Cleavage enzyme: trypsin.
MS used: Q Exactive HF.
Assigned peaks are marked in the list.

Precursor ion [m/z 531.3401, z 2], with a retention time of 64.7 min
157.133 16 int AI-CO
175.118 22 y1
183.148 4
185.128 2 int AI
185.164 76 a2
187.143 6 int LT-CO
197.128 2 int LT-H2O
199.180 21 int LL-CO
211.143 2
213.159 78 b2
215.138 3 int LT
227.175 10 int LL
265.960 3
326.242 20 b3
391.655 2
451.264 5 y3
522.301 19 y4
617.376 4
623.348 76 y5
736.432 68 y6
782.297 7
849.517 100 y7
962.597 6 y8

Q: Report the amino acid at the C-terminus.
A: That is arginine (R).

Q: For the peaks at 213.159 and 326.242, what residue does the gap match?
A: The two peaks differ by 113.083; this matches leucine or isoleucine (L/I), residue mass 113.084.

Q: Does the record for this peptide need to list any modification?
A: No, there is none to report.

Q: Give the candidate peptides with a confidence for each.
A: VLLLTAIYR
Probability: 99%

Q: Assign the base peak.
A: At m/z 849.517 the ion is y7, which denotes the last 7 residues (LLTAIYR), charge 1+.

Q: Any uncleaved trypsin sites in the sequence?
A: Missed sites: 0.

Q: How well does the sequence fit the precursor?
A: A theoretical m/z of 531.3395 puts the error at +1.1 ppm.